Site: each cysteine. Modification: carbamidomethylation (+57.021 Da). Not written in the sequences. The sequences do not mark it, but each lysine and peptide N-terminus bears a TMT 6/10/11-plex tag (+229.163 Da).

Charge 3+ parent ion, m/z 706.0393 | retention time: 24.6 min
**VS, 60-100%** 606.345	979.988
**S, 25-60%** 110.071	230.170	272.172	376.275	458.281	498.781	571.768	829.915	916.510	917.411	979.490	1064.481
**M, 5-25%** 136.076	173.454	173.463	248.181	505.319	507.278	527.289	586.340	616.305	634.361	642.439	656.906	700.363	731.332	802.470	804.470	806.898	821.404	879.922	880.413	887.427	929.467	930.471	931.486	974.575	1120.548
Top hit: IDGAEPLTPEETEEK
ID confidence: 0.90
PTMs: only the fixed ones | Molecular formula: C86[13C]8H152N18[15N]2O34 | Precursor error: -1.3 ppm | Matched intensity: 23% | Cleavages seen: 6 of 14 | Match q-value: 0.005 | Source protein: SWI/SNF-related matrix-associated actin-dependent regulator of chromatin subfamily A member 1 (SMARCA1, P28370) | Protein positions: 823-837 | Species: Homo sapiens | Stretches of unproven order: G3-A4, E5-T12
Ions assigned: 230.170 cleaved tag | 458.281 b2 | 829.915 y13++ | 376.275 y1 | 700.363 p-NH3+++ | 887.427 y14++ | 505.319 y2 | 634.361 y3 | 586.340 b4 | 821.404 y13-NH3++

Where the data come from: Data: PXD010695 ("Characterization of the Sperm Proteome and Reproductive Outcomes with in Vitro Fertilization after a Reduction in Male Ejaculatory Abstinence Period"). Source species: Homo sapiens. Conditions of this sample: material: sperm from semen; clinical group: normal. Cleavage enzyme: trypsin. Instrument: Orbitrap Fusion; fragmentation: HCD.